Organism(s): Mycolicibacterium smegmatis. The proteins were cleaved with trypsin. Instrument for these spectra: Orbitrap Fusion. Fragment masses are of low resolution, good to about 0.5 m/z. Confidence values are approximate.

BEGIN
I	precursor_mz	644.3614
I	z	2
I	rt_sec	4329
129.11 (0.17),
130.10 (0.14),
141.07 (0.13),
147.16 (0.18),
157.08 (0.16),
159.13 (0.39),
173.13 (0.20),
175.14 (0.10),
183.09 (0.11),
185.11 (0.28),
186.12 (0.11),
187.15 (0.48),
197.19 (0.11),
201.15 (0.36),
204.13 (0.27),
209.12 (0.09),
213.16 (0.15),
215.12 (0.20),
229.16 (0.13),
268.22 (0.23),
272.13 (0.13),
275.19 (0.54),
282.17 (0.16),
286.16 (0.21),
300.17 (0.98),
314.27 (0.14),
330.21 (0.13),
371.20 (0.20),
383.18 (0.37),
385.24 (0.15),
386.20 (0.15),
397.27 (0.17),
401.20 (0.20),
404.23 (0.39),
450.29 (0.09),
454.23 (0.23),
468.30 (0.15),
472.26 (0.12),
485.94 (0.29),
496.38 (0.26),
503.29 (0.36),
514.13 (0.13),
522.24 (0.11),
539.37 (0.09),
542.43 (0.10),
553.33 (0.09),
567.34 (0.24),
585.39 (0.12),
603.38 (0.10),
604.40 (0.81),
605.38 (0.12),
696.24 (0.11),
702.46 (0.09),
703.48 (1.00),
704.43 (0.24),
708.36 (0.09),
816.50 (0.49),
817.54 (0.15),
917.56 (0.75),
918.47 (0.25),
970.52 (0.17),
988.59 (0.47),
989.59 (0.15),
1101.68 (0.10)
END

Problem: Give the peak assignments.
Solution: 147.16 -> y1; 204.13 -> y2; 275.19 -> y3; 404.23 -> y4; 503.29 -> y5; 604.40 -> y6; 703.48 -> y7; 816.50 -> y8; 917.56 -> y9; 988.59 -> y10; 1101.68 -> y11; 187.15 -> b2; 300.17 -> b3; 371.20 -> b4; 472.26 -> b5; 585.39 -> b6; 129.11 -> y1-H2O; 386.20 -> y4-H2O; 282.17 -> b3-H2O; 454.23 -> b5-H2O; 567.34 -> b6-H2O; 159.13 -> a2; 272.13 -> a3; 605.38 -> y6 isotope; 704.43 -> y7 isotope; 817.54 -> y8 isotope; 918.47 -> y9 isotope; 989.59 -> y10 isotope

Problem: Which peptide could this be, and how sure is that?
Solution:
* ADLATLVTVEAGK 0.99

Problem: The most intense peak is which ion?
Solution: Peak m/z 703.48 -> y7: the last 7 residues (VTVEAGK), charge 1+.

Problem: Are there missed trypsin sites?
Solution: Missed cleavages: none.

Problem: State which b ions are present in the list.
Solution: b2, b3, b4, b5 and b6.

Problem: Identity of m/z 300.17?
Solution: m/z: 300.17 | Ion: b3 | Description: the first 3 residues (ADL), charge 1+